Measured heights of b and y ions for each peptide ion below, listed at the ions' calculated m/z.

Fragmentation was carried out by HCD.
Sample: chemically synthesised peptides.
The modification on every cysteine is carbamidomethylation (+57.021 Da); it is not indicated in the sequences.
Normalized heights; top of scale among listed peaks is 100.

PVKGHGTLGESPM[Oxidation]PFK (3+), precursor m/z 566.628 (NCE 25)
147.113 14 y1
197.128 21 b2
260.156 8 b5^2
288.666 4 b6^2
318.165 9 y5^2
339.190 56 b7^2
361.681 12 y6^2
391.234 24 y3
395.732 100 b8^2
424.243 35 b9^2
488.764 41 b10^2
511.255 10 y9^2
519.304 6 b5
532.280 38 b11^2
561.779 12 y10^2
576.325 8 b6
635.322 46 y5
654.324 37 b13^2
687.330 9 y13^2
722.354 30 y6
751.377 60 y14^2
776.385 10 b15^2
800.911 27 y15^2
851.397 18 y7
908.418 67 y8
1021.502 20 y9

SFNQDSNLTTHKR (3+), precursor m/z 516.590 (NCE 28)
175.119 4 y1
220.640 1 y3^2
235.108 17 b2
271.164 1 y4^2
303.214 2 y2
321.688 1 y5^2
349.151 2 b3
378.230 1 y6^2
435.251 1 y7^2
440.273 2 y3
477.209 1 b4
478.767 10 y8^2
536.281 21 y9^2
541.320 4 y4
600.310 19 y10^2
642.368 7 y5
657.331 100 y11^2
730.866 2 y12^2
755.452 1 y6
793.311 1 b7
869.495 1 y7
906.395 1 b8
956.527 2 y8
1071.554 3 y9

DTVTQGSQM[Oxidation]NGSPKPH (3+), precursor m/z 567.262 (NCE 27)
156.077 4 y1
217.082 25 b2
239.642 1 y4^2
253.130 14 y2
316.150 8 b3
368.690 1 y7^2
381.224 1 y3
417.198 14 b4
442.208 4 y8^2
478.277 14 y4
506.237 3 y9^2
545.257 2 b5
549.753 9 y10^2
565.309 4 y5
578.264 67 y11^2
602.278 3 b6
622.331 5 y6
642.294 32 y12^2
692.817 100 y13^2
736.374 5 y7
742.352 25 y14^2
883.409 2 y8
1155.521 3 y11

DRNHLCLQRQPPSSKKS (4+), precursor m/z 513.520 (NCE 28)
106.050 100 y1
234.145 33 y2
262.122 31 b4^2
318.664 40 b5^2
365.708 20 y7^2
398.537 17 b9^3
398.680 22 b6^2
419.242 6 y11^3
441.223 52 b10^3
473.574 26 b11^3
507.788 7 y9^2
510.280 43 y13^3
519.251 10 b8^2
523.237 99 b4
536.304 9 y5
563.946 9 b14^3
571.817 11 y10^2
597.301 34 b9^2
606.644 56 b15^3
628.359 43 y11^2
633.357 20 y6
636.321 7 b5
661.331 39 b10^2
708.375 81 y12^2
730.409 10 y7
764.917 9 y13^2
801.900 9 b13^2
845.416 22 b14^2

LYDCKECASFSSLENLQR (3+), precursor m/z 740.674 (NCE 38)
175.119 95 y1
277.155 22 b2
303.178 24 y2
392.182 19 b3
416.262 23 y3
530.305 79 y4
659.347 87 y5
772.431 48 y6
809.350 10 b6
859.463 68 y7
946.495 100 y8
1040.418 6 b8
1093.564 26 y9
1180.596 24 y10
1251.633 11 y11
1411.663 10 y12
1540.706 10 y13